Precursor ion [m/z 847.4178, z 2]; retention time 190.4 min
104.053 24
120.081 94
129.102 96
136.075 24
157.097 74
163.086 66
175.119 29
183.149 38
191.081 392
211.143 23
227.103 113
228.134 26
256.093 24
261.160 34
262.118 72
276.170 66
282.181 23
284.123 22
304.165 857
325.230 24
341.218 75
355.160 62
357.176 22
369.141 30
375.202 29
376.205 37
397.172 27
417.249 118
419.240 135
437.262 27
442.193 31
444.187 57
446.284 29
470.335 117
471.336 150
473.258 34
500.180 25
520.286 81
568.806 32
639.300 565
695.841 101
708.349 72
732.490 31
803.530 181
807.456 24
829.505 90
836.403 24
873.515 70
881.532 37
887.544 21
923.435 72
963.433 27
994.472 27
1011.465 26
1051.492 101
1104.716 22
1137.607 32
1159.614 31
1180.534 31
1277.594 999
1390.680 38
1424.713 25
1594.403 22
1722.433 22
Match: [Carbamyl]-FILPEGASQGMTPFR
P(correct): 99%
Could also be: none found
Chemical formula: C76H116N20O22S
Share of listed intensity explained: 71%
Protein: Microtubule-actin cross-linking factor 1, isoforms 6/7 (MACF1, O94854)
Protein positions: 3329-3343
Organism: Homo sapiens
Precursor neutral mass: 1692.821 Da
Annotation:
104.053,imm(M)
120.081,imm(F)
163.086,a1
175.119,y1
183.149,int LP-CO
191.081,b1
211.143,int LP
227.103,int PE
276.170,a2
284.123,int PEG
304.165,b2
355.160,int PEGA
417.249,b3
419.240,y3
442.193,int PEGAS
520.286,y4
639.300,y12++
695.841,y13++
708.349,y6
836.403,y7
923.435,y8
994.472,y9
1051.492,y10
1180.534,y11
1277.594,y12
1390.680,y13

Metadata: The biological source of the sample is Homo sapiens. Conditions of this sample: material: cells; strain: 143B.TK- and its rho0 derivative (mixed); method: SILAC labelling, Q Exactive; silac mix: rho0 cells versus parental 143B.TK- cells. Enzymatic digestion was performed using trypsin. The fragments were produced by HCD.